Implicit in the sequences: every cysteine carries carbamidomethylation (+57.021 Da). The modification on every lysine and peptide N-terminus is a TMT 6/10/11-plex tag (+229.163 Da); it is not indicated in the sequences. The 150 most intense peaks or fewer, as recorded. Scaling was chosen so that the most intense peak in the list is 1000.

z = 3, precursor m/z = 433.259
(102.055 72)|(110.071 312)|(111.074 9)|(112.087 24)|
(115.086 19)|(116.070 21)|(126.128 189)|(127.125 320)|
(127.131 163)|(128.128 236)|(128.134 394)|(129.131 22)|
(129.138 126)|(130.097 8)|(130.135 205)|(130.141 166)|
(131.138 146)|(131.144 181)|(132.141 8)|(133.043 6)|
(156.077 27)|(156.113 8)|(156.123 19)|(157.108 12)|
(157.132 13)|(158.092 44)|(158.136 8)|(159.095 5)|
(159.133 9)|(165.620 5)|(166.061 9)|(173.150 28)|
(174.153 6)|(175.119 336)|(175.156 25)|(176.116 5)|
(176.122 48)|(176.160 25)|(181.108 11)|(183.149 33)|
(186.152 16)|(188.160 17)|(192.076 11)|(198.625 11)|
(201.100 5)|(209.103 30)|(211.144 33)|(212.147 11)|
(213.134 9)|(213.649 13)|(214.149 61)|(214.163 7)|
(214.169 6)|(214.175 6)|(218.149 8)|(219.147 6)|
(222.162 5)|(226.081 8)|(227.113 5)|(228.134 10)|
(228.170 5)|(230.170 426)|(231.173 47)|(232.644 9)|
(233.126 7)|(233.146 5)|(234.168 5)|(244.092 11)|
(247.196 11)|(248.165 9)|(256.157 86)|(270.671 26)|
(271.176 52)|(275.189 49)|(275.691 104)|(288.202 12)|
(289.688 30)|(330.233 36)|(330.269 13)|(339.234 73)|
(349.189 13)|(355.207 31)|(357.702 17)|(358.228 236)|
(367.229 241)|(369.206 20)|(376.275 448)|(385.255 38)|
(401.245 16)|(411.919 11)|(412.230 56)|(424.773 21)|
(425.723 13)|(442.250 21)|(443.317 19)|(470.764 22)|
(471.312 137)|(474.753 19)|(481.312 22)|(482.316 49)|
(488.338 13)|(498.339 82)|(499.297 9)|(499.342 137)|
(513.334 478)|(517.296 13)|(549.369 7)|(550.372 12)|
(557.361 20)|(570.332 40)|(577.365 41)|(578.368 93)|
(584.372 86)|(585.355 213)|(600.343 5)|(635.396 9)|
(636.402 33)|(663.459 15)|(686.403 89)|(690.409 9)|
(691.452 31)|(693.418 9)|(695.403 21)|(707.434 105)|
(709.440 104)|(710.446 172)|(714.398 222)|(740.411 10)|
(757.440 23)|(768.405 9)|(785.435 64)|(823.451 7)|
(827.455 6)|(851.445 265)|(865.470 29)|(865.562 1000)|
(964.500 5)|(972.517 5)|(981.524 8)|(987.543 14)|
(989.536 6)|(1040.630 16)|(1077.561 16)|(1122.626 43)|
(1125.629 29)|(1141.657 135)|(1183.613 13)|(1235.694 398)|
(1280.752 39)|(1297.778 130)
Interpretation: QLNEAHK 99%
Modifications: only the fixed ones | Calculated mass: 1296.7556 Da | Matched intensity: 49% | Cleavages seen: 6 of 6 | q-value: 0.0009 | Species: Homo sapiens
Matched peaks: 376.275 y1, 513.334 y2, 584.372 y3, 827.455 y5, 358.228 b1, 471.312 b2, 585.355 b3, 714.398 b4, 785.435 b5, 695.403 y4-H2O, 768.405 b5-NH3, 330.233 a1, 443.317 a2, 557.361 a3, 686.403 a4, 757.440 a5, 102.055 imm. E, 110.071 imm. H, 230.170 tag ion, 126.128 reporter, 127.125 reporter, 127.131 reporter, 128.128 reporter, 128.134 reporter, 129.131 reporter, 129.138 reporter, 130.135 reporter, 130.141 reporter, 131.138 reporter, 131.144 reporter, 111.074 imm. H iso1, 132.141 reporter iso1, 231.173 tag ion iso1

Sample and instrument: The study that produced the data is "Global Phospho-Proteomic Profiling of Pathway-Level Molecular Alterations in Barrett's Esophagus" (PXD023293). Sample from Homo sapiens. Sample conditions: material: esophageal biopsy; multiplexed: Barrett's esophagus, paired adjacent normal and non-Barrett's control biopsies. Proteins were proteolysed with trypsin. Data acquired on Q Exactive HF-X. Charge deconvolution was applied to those fragments whose charge was readable.